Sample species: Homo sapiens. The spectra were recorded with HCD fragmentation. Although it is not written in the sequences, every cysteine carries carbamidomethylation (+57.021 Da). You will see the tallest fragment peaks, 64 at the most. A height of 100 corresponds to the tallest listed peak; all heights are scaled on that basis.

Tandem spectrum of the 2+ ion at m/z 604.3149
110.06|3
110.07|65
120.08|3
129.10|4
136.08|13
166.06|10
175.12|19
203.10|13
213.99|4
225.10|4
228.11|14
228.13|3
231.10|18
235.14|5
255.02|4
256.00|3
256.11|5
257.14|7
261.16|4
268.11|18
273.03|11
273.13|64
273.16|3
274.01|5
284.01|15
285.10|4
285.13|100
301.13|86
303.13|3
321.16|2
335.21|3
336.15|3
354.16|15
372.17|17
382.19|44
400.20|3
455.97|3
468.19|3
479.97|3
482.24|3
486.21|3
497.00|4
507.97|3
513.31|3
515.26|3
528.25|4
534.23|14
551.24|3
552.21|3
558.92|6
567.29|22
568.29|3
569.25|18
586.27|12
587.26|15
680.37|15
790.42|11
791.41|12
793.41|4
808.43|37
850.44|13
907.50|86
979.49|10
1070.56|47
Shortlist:
#1 HYVQLGTAYR, 0.99
Chemical formula: C55H82N16O15; Monoisotopic mass: 1206.6146 Da; Bonds covered: 6 of 9; Species: Homo sapiens; Measured neutral mass: 1206.615 Da
Fragment assignments: 110.07 (H immonium) | 136.08 (Y immonium) | 175.12 (y1) | 228.13 (int. VQ) | 273.13 (a2) | 301.13 (b2) | 321.16 (y2-NH3) | 382.19 (b3-H2O) | 400.20 (b3) | 528.25 (b4) | 567.29 (y5) | 680.37 (y6) | 790.42 (y7-H2O) | 791.41 (y7-NH3) | 808.43 (y7) | 907.50 (y8) | 1070.56 (y9)